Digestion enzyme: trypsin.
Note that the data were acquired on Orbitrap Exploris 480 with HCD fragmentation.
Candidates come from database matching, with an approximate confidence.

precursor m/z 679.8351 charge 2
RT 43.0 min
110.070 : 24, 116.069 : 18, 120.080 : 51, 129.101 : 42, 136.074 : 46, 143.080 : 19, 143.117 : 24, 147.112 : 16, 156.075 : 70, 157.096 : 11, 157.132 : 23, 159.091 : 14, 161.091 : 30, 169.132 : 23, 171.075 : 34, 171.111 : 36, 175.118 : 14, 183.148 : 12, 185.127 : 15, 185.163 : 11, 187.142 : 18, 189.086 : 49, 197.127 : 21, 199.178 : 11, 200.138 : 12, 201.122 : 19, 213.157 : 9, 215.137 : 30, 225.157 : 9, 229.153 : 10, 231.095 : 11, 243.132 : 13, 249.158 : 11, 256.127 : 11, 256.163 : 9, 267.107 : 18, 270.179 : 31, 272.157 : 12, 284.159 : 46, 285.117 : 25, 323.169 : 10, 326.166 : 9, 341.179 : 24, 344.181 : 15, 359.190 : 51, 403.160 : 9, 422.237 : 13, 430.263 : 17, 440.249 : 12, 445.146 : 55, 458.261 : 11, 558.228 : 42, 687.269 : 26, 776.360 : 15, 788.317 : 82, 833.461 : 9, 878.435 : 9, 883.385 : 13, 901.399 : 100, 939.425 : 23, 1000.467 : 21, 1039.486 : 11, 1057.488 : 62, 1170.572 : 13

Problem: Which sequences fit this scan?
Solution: STLGVLTELC[+57.0215]EH
ID confidence: 99%
Could also be: none

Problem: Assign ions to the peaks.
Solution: 156.075 = y1, 285.117 = y2, 445.146 = y3, 558.228 = y4, 687.269 = y5, 788.317 = y6, 901.399 = y7, 1000.467 = y8, 1057.488 = y9, 1170.572 = y10, 189.086 = b2, 359.190 = b4, 458.261 = b5, 267.107 = y2-H2O, 883.385 = y7-H2O, 1039.486 = y9-H2O, 171.075 = b2-H2O, 284.159 = b3-H2O, 341.179 = b4-H2O, 440.249 = b5-H2O, 161.091 = a2, 430.263 = a5, 129.101 = int. GV-CO, 143.117 = int. LG-CO, 157.096 = int. GV, 171.111 = int. LG, 185.163 = int. VL-CO, 187.142 = int. TL-CO, 197.127 = int. TL-H2O, 213.157 = int. VL, 215.137 = int. TL, 231.095 = int. TE, 243.132 = int. EL, 270.179 = int. LGV, 272.157 = int. TLG, 326.166 = int. LTE-H2O, 344.181 = int. LTE, 403.160 = int. ELC[+57.0215], 110.070 = imm. H

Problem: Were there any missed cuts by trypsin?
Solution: No.